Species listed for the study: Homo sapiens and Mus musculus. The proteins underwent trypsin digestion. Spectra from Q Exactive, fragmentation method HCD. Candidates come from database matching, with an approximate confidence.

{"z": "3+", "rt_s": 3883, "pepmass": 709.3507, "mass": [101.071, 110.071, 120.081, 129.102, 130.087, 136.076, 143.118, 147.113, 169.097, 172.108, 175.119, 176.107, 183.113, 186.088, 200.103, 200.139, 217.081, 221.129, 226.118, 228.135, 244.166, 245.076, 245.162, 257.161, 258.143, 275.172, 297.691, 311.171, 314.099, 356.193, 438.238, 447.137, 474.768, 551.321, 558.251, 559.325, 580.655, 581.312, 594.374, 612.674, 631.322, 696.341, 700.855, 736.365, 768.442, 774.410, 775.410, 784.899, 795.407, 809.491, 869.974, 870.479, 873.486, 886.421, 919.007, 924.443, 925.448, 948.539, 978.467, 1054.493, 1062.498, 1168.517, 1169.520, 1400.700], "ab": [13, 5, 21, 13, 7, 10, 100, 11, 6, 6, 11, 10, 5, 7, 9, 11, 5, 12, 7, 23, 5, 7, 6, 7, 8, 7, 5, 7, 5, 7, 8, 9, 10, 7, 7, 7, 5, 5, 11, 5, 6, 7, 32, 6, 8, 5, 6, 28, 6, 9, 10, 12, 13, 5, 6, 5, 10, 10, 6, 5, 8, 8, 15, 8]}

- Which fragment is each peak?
  immonium Q 101.071
immonium H 110.071
y1-H2O 129.102
y1-NH3 130.087
immonium Y 136.076
a1 143.118
y1 147.113
int PA 169.097
int GQ 186.088
a2 200.139
b2 228.135
y2-H2O 257.161
y2-NH3 258.143
y2 275.172
b3 356.193
y3 438.238
y4 551.321
b5 558.251
y11^2 700.855
y12^2 736.365
y13^2 784.899
y7 925.448
y17^2 978.467
y8 1062.498
y11 1400.700

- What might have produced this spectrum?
  (+57.02)-LGQSDPAPLQHQMDIYQK (prob. 85%); or other (prob. 15%)

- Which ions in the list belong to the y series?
  y1, y2, y3, y4, y7, y8, y11, y12, y13 and y17.

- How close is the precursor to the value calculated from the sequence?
  Error in ppm: +1.9 (calculated m/z 709.3494).

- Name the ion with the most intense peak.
  m/z 143.118, ion a1, the first residue (L), charge 1+, minus CO.